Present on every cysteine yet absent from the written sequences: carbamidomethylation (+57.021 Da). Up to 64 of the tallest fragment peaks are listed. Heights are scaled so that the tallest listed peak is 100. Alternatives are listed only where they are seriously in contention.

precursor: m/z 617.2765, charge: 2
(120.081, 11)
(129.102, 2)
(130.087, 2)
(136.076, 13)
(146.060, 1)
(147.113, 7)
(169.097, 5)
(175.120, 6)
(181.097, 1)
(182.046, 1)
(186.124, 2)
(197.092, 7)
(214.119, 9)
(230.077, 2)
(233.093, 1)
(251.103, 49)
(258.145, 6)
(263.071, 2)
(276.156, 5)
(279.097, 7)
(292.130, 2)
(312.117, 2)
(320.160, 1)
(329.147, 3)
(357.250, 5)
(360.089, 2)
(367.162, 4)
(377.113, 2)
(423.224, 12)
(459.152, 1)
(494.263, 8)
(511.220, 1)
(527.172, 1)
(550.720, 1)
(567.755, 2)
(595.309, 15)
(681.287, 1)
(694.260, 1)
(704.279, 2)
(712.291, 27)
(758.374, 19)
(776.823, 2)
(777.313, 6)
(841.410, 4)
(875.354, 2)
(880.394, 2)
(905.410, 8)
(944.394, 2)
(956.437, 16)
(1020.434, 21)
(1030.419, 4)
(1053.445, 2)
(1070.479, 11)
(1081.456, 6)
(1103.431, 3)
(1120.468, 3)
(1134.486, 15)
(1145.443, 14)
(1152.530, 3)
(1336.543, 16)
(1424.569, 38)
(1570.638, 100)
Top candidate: VNDM(+15.99)YTAFEK (confidence 0.99)
Modified residues: oxidation on M4
Elemental formula: C54H80N12O19S
Calculated monoisotopic mass: 1232.5383 Da
Precursor error: +0.1 ppm
Explained intensity: 38%
Bond coverage: 9 of 9
Protein match: Uncharacterized protein C05D11.1-like (LOC113501061, A0A7E5WAX2)
Location: 977-986
Order not fixed by the main ion series: none
Peak assignments:
ion	m/z
y1	147.11
y2	276.16
y3	423.22
y4	494.26
y5	595.31
y6	758.37
y7	905.41
y8	1020.43
y9	1134.49
b2	214.12
b3	329.15
y1-H2O	129.10
y1-NH3	130.09
y2-H2O	258.15
y7-CH4SO	841.41
y8-CH4SO	956.44
y9-CH4SO	1070.48
b2-NH3	197.09
b3-NH3	312.12
b4-NH3	459.15
a2	186.12
int. TAF	320.16
int. NDM(+15.99)	377.11
Imm-F	120.08
Imm-Y	136.08

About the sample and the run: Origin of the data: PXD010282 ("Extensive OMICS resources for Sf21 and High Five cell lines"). The study's record names Spodoptera frugiperda and Trichoplusia ni. Recorded for this sample: strain: High Five; material: cells; extract: tryptic peptides, high pH reversed-phase prefractionated; method: MaxQuant Andromeda peak list, HCD FTMS. The sample was digested using trypsin. Processing: isotope clusters collapsed and converted to charge 1; other peaks left as measured.